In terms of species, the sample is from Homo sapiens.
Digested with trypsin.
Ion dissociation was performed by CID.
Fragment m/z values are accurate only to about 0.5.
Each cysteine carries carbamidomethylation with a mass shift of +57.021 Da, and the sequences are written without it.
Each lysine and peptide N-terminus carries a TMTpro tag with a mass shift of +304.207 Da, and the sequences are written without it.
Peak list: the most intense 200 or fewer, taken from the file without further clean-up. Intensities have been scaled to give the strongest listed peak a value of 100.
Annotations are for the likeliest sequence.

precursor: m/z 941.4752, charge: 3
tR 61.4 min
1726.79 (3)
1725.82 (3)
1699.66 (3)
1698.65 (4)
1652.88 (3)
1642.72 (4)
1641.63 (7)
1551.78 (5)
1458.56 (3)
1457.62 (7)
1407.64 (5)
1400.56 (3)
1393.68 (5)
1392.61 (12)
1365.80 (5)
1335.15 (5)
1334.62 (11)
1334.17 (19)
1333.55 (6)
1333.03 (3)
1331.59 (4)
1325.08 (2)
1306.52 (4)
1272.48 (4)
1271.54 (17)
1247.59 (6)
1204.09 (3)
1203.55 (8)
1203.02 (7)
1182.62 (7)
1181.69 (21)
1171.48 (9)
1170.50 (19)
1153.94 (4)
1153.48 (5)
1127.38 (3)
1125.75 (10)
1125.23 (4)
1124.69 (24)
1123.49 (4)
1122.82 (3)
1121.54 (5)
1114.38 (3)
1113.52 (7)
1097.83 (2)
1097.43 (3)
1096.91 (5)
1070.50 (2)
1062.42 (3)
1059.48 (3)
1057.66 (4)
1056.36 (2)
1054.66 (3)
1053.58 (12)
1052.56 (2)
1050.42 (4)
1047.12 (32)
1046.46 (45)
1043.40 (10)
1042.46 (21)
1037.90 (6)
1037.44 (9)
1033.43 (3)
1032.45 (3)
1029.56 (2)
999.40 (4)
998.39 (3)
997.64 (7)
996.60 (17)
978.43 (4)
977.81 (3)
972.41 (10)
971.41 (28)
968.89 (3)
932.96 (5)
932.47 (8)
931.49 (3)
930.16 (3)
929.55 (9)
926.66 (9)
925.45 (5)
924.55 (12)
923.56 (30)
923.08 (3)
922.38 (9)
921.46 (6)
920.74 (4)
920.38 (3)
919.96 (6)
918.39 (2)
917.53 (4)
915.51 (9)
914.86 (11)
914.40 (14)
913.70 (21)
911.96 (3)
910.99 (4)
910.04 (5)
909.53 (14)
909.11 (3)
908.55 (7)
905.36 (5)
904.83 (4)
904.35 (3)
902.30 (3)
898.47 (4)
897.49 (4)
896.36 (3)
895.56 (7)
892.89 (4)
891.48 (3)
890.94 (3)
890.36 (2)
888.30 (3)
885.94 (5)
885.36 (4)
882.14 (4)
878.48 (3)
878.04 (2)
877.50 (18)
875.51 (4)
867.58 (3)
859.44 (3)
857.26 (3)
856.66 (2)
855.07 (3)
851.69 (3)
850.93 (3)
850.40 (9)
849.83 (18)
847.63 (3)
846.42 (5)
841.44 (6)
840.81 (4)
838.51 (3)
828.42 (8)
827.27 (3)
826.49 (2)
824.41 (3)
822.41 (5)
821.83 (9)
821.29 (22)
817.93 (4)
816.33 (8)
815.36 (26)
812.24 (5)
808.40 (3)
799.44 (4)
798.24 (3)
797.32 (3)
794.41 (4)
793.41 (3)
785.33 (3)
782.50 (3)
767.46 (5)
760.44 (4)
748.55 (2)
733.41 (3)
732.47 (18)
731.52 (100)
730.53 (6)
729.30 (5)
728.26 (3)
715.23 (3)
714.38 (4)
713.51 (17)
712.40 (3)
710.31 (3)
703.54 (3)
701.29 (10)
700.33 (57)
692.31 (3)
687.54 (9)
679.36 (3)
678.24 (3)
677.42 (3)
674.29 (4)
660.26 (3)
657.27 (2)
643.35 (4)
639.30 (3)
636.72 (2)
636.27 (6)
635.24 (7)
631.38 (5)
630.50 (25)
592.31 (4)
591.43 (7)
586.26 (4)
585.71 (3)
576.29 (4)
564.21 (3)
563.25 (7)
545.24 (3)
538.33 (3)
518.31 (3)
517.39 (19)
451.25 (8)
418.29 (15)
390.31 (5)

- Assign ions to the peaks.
  731.52: b4; 700.33: y7; 1046.46: y24(2+); 971.41: y10; 815.36: y8; 630.50: b3; 1124.69: b9; 821.29: y18(2+); 1181.69: b10; 1042.46: y11; 1170.50: y13; 517.39: b2; 1334.17: b27(2+); 732.47: b4 13C; 849.83: y19(2+); 713.51: b4-H2O; 996.60: b7; 1271.54: y14; 418.29: b1; 914.40: y9; 1053.58: b8; 701.29: y7 13C; 972.41: y10 13C; 1043.40: y11 13C; 1171.48: y13 13C; 1037.44: y24-H2O(2+); 926.66: b18(2+); 1203.55: y27(2+); 828.42: b5; 816.33: y8 13C; 997.64: b7 13C; 1113.52: y12; 1641.63: y18; 1182.62: b10 13C; 1457.62: y16; 631.38: b3 13C; 390.31: a1; 1365.80: b12; 1551.78: b14; 643.35: y6; 1698.65: y19; 1272.48: y14 13C; 1642.72: y18 13C; 714.38: b4-H2O 13C; 586.26: y5; 1458.56: y16 13C; 1400.56: y15; 1652.88: b15; 1114.38: y12 13C; 1699.66: y19 13C; 1054.66: b8 13C; 518.31: b2 13C

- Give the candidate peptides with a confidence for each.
  LVLTPPAGAGPSGETGAAGVDGGCGGRH - confident, 99%

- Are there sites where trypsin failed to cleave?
  Total missed: 1 (after R27).